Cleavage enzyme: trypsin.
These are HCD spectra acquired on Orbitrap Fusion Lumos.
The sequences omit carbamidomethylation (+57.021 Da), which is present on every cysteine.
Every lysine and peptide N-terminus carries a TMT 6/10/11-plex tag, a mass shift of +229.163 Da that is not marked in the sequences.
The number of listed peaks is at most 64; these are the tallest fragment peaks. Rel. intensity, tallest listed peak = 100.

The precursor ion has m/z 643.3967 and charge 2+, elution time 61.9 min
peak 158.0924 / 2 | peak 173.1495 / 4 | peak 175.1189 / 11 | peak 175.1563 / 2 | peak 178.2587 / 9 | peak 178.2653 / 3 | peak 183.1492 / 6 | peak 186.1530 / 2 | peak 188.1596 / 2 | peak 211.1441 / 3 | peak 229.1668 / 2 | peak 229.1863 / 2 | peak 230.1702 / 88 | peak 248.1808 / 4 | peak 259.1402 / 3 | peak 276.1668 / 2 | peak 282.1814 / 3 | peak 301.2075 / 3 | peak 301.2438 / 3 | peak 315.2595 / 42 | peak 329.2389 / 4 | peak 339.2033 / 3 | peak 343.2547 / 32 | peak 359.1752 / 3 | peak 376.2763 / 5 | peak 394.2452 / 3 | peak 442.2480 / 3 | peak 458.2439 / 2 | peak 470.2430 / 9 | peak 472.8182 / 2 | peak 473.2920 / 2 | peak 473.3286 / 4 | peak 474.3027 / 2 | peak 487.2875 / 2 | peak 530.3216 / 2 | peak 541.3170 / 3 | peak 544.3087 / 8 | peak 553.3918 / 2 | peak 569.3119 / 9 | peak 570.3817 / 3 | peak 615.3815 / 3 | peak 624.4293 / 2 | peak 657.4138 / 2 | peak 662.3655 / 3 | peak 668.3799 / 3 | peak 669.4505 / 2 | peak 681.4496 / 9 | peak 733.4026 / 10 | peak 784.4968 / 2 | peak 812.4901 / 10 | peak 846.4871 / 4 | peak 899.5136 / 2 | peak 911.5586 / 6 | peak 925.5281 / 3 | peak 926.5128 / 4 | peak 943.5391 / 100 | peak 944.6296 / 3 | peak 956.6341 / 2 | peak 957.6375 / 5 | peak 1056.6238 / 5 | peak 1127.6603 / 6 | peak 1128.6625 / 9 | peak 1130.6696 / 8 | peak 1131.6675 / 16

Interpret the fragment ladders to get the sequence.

The neutral mass is 1284.779 Da for the 2+ precursor at m/z 643.3967.

Stepping through the y ions from the C-terminus, beginning from water plus a proton (19.018):
y1 175.1189: +156.1011 = R
y2 276.1668: +101.0479 = T
y4 474.3027: +198.1359 = a mass that would fit V + V
y6 662.3655: +188.0628 = tentatively G + M, or S + T, order unknown
y7 733.4026: +71.0371 = A
y8 846.4871: +113.0845 = L/I
y9 943.5391: +97.0520 = P
Step from the last y ion to MH+: 342.25 = L/I with the terminal +229.16

b ladder, read from the N-terminal end, beginning with a proton (1.007):
b1 343.2547: +342.2474 = L/I with the terminal +229.16
b3 553.3918: +210.1371 = tentatively L/I + P, order unknown
b4 624.4293: +71.0375 = A
b5 681.4496: +57.0203 = G
b6 812.4901: +131.0405 = M
b7 911.5586: +99.0685 = V
Last b ion to whole peptide (MH+, less water): 356.22 = a gap, left open

From b 911.5586, y 276.1668 and the neutral mass: 99.07 = V

Peptide matched to the spectrum: IPIAGMVVTR, computed mass 1284.779 Da. The masses do not tell L from I, so that choice is not read from the ladders.

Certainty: 99%
Marked peaks:
943.5391: y9
230.1702: tag ion
315.2595: a1
343.2547: b1
175.1189: y1
812.4901: b6
733.4026: y7
681.4496: b5
470.2430: int(PIAGM)
569.3119: int(PIAGMV)
183.1492: int(PI-CO)
911.5586: b7
846.4871: y8
926.5128: y9-NH3
259.1402: y2-NH3
282.1814: int(PIA)
339.2033: int(PIAG)
662.3655: y6
211.1441: int(PI)
359.1752: int(AGMV)
925.5281: y9-H2O
784.4968: a6
553.3918: b3
276.1668: y2
158.0924: y1-NH3
624.4293: b4
474.3027: y4